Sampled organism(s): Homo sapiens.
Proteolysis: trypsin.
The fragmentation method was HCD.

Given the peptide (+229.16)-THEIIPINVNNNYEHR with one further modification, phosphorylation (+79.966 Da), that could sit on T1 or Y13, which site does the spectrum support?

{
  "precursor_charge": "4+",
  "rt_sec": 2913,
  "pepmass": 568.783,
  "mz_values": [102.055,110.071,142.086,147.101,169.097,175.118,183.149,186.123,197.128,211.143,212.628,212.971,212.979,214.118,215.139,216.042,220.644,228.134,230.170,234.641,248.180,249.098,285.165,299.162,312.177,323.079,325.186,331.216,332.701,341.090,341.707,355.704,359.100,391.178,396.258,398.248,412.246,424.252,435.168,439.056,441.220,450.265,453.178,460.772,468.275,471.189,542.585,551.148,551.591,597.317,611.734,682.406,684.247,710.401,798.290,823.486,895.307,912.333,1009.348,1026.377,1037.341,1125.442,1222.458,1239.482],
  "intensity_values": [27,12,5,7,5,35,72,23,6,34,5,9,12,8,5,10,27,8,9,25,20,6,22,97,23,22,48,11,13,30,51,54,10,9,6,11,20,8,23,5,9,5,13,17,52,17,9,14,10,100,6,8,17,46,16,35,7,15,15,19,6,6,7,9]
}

For b3²⁺ at 299.162, b4²⁺ at 355.704 and b3 at 597.317, Y13 gives a match and placement on T1 gives none. The modified residue is Y13: (+229.16)-THEIIPINVNNNY(+79.97)EHR.

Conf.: high
Interpreted peaks: 175.118 y1 | 312.177 y2 | 441.220 y3 | 684.247 y4 | 798.290 y5 | 912.333 y6 | 1026.377 y7 | 1125.442 y8 | 1239.482 y9 | 331.216 b1 | 468.275 b2 | 234.641 b2²⁺ | 597.317 b3 | 299.162 b3²⁺ | 710.401 b4 | 355.704 b4²⁺ | 823.486 b5 | 412.246 b5²⁺ | 460.772 b6²⁺ | 895.307 y6-NH3 | 1009.348 y7-NH3 | 1222.458 y9-NH3 | 611.734 y9-NH3²⁺ | 450.265 b2-H2O | 682.406 a4 | 183.149 internal IP-CO | 186.123 internal NV-CO | 211.143 internal IP | 214.118 internal NV | 228.134 internal IN | 325.186 internal PIN | 424.252 internal PINV | 102.055 E immonium | 110.071 H immonium | 216.042 Y(ph) immonium | 230.170 whole tag